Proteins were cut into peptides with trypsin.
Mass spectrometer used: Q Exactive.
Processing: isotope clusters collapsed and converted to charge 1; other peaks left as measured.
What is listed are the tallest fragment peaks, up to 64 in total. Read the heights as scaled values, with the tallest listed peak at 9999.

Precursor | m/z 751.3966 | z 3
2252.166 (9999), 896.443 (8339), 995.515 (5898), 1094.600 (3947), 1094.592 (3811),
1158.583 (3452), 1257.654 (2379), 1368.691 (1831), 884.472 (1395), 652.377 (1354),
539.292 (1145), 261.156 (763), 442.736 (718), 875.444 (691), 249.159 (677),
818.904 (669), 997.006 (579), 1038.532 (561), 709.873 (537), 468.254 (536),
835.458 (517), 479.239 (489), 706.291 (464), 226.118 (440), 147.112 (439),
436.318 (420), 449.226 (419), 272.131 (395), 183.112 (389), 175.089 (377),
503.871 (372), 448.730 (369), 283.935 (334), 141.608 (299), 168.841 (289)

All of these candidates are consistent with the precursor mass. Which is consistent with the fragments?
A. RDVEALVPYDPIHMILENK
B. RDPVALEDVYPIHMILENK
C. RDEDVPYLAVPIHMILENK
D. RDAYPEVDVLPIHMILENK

B, i.e. RDPVALEDVYPIHMILENK.

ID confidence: almost certain
Assignments: prec 2252.166, b8 896.443, b9 995.515, y9 1094.600, b10 1158.583, y10 1257.654, b12 1368.691, y7 884.472, b6 652.377, b5 539.292, y2 261.156, y7(2+) 442.736, b15(2+) 875.444, b14(2+) 818.904, b4 468.254, int(PIHM) 479.239, b4-NH3(2+) 226.118, y1 147.112, b2 272.131, b8(2+) 448.730